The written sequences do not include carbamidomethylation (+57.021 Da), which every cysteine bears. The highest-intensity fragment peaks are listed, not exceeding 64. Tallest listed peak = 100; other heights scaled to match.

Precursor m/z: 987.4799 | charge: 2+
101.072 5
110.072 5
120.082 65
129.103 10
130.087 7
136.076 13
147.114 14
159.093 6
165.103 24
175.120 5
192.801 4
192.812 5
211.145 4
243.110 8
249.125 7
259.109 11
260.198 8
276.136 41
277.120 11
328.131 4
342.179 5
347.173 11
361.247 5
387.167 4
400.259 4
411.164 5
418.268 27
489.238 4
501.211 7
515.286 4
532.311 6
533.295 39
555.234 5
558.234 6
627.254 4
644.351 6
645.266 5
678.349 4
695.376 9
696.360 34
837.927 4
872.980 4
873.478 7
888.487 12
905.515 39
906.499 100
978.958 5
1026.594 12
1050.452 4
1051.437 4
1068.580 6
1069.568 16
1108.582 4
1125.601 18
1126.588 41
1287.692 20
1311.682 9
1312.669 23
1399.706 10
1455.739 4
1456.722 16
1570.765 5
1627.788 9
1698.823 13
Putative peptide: FQAGNGSWGYPIYN(+0.98)GTLK (confidence 99%)
Mods: deamidation on N14; Monoisotopic mass: 1972.9319 Da; Precursor mass error: +6.7 ppm; Cleavages seen: 15 of 17; Measured neutral mass: 1972.945 Da
Assignments:
Imm-Q	101.07
Imm-F	120.08
y1-H2O	129.10
y1-NH3	130.09
Imm-Y	136.08
y1	147.11
Imm-W	159.09
int. PI	211.15
int. AGN	243.11
b2-NH3	259.11
y2	260.20
b2	276.14
b3	347.17
y3	361.25
b4-NH3	387.17
y4-H2O	400.26
y4	418.27
int. PIYN(+0.98)	489.24
b5-NH3	501.21
y5-H2O	515.29
y5	533.30
b6-NH3	558.23
b7-NH3	645.27
y6-H2O	678.35
y6	696.36
y8-H2O	888.49
y8	906.50
prec-NH3++	978.96
b10-H2O	1050.45
b10-NH3	1051.44
y9	1069.57
y10-H2O	1108.58
y10	1126.59
y11	1312.67
y12	1399.71
y13	1456.72
y14	1570.77
y15	1627.79
y16	1698.82

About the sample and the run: The sample was taken from Homo sapiens. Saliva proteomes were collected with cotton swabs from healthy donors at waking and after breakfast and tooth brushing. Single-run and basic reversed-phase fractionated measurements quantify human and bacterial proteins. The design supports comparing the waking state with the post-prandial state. Experimental condition: material: saliva; clinical group: healthy. Enzyme used for proteolysis: trypsin. Fragmented by HCD.